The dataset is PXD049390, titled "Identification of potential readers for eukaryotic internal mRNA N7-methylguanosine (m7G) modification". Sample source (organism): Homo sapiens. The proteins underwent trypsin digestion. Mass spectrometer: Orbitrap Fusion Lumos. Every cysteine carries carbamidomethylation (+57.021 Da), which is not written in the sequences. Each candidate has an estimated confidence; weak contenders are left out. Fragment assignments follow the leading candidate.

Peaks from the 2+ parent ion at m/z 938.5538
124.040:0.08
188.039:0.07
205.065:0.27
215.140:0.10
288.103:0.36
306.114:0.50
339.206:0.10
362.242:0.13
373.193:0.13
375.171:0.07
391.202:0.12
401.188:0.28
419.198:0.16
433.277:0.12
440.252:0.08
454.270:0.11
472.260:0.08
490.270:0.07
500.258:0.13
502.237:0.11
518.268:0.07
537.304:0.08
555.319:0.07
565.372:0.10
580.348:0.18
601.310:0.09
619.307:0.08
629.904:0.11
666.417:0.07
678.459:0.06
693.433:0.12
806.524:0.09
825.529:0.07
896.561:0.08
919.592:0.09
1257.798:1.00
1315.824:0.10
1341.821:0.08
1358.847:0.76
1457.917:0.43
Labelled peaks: y_3 362.242; y_4 433.277; y_5 580.348; y_6 693.433; y_7 806.524; y_11 1257.798; y_12 1358.847; y_13 1457.917; b_2 205.065; b_3 306.114; b_4 419.198; b_5 518.268; y_12-NH3 1341.821; b_3-H2O 288.103; b_4-H2O 401.188; b_5-CH4SO 454.270; b_5-H2O 500.258; b_6-CH4SO 555.319; b_6-H2O 601.310; a_4 391.202; a_5 490.270; int(TL) 215.140; int(PLQ) 339.206; int(TPLQ) 440.252; int(PLQLL) 565.372; int(PLQLLL) 678.459
Assignment: GM[+15.9949]TLVTPLQLLLFASKK
Probability: 0.99
Chemical formula: C87H150N20O23S
Explained intensity: 82%
Cleavages seen: 10 of 16
Species: Homo sapiens
Order not shown by the fragments: G1-M2, P7-L10, S15-K17